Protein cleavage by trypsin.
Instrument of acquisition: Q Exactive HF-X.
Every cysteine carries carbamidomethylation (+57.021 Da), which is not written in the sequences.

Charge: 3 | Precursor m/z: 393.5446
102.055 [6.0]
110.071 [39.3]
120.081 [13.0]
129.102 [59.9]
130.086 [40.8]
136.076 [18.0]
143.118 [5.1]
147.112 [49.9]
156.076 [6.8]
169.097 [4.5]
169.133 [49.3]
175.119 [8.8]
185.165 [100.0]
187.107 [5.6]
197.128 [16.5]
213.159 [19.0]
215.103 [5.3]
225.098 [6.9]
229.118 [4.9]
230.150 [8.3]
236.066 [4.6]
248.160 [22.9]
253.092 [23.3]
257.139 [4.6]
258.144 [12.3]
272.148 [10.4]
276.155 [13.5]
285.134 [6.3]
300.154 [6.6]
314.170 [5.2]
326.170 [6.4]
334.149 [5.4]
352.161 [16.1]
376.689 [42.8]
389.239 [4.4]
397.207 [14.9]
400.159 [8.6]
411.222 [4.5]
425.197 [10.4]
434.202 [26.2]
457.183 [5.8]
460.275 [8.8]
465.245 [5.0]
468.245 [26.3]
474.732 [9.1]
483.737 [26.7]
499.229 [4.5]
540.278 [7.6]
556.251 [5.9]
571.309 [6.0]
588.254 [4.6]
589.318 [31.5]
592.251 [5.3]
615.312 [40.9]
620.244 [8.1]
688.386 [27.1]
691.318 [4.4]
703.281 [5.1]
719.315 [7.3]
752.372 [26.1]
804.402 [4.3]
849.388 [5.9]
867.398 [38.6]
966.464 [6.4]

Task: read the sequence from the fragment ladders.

Precursor m/z 393.5446 at 3+ works out to 1177.612 Da neutral mass.

y series, C-terminal end first, starting from the mass of water plus a proton (19.018):
y1 147.112: +128.094 = K
y2 248.160: +101.048 = T
y3 411.222: +163.062 = Y
y4 468.245: +57.023 = G
y5 615.312: +147.067 = F
y6 752.372: +137.060 = H
y7 867.398: +115.026 = D
y8 966.464: +99.066 = V
Last y ion to whole peptide (MH+): 212.16 = a gap that fits L/I + V (order open)

From these steps alone: [212.16 Da]VDHFGYTK.

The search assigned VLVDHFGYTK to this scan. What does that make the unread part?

212.16: VL, 212.152 by calculation
Whole peptide: calculated 1177.613 Da, measured 1177.612.

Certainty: confident, 99%
Matched peaks: 110.07 (immonium H) | 120.08 (immonium F) | 129.10 (y1-H2O+) | 130.09 (y1-NH3+) | 136.08 (immonium Y) | 147.11 (y1+) | 185.17 (a2+) | 187.11 (internal-VD-CO) | 213.16 (b2+) | 215.10 (internal-VD) | 225.10 (internal-DH-CO) | 230.15 (y2-H2O+) | 248.16 (y2+) | 253.09 (internal-DH) | 257.14 (internal-HF-CO) | 285.13 (internal-HF) | 352.16 (internal-VDH) | 376.69 (y6++) | 400.16 (internal-DHF) | 411.22 (y3+) | 425.20 (y7-H2O++) | 434.20 (y7++) | 457.18 (internal-DHFG) | 465.25 (internal-LVDH) | 468.25 (y4+) | 474.73 (y8-H2O++) | 483.74 (y8++) | 499.23 (internal-VDHF) | 540.28 (y9++) | 615.31 (y5+) | 752.37 (y6+) | 849.39 (y7-H2O+) | 867.40 (y7+) | 966.46 (y8+)